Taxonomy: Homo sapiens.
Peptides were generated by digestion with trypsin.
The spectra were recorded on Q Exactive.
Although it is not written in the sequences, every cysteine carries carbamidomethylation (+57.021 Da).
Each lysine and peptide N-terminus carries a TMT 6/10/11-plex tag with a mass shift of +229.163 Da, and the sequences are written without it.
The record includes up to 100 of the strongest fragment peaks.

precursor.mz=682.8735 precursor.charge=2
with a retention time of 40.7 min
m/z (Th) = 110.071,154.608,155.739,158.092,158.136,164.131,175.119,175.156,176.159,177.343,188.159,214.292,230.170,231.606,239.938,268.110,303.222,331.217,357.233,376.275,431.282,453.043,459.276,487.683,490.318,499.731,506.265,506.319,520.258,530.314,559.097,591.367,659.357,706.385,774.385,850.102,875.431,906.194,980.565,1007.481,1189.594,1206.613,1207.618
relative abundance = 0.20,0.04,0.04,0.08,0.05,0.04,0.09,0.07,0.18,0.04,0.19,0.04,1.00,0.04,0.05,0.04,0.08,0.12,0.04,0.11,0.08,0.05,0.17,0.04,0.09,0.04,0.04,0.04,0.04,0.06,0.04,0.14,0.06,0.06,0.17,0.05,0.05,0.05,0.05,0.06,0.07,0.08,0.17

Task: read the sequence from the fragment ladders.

With a charge of 2+, the precursor at m/z 682.8735 amounts to 1363.732 Da as a neutral molecule.

y ladder from the C-terminus, baseline water + proton = 19.018:
y1 376.275: +357.257 = K(+229.16)
y2 490.318: +114.043 = N
y3 591.367: +101.049 = T
How far from the last y ion to MH+? 773.37 = unidentified residues

b ladder, starting at 1.007 for a proton, read from the N-terminus:
b1 331.217: +330.210 = T with the terminal +229.16
b2 459.276: +128.059 = Q
b3 530.314: +71.038 = A
b4 659.357: +129.043 = E
b5 774.385: +115.028 = possibly D
b6 875.431: +101.046 = T
Spacing between the final b ion and MH+ minus water: 471.30 = a mass that would fit K(+229.16) + N

Combined: TQAE{115.028}TNK. These steps give only the mass of each gap.

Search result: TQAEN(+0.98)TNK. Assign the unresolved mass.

- N(+0.98): calculated 115.027, observed 115.028
Whole peptide: calculated 1363.735 Da, measured 1363.732.

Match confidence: confident
Annotation:
376.275  y1
490.318  y2
591.367  y3
331.217  b1
459.276  b2
530.314  b3
659.357  b4
774.385  b5
875.431  b6
303.222  a1
431.282  a2
230.170  whole tag